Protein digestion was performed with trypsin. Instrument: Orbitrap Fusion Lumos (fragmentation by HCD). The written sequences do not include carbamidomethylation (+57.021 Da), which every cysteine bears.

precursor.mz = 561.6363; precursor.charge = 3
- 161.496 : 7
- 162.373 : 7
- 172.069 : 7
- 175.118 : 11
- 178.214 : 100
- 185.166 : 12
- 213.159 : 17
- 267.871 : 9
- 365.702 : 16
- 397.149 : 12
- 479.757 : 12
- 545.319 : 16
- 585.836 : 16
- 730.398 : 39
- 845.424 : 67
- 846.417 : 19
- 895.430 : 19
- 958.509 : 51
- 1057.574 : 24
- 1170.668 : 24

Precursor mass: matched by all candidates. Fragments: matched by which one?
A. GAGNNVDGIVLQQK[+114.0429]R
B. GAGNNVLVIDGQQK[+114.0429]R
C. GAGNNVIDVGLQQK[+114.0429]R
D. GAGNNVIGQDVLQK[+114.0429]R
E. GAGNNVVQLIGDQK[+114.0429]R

(B)
The number of matched b and y ions is 4 for A, 10 for B, 5 for C, 5 for D and 4 for E.

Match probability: 99%
Fragment matches: y1+ at 175.118, y3+ at 545.319, y5+ at 730.398, y5++ at 365.702, y6+ at 845.424, y7+ at 958.509, y7++ at 479.757, y8+ at 1057.574, y9+ at 1170.668, y9++ at 585.836, b5-NH3+ at 397.149, int. VL-CO at 185.166, int. VL at 213.159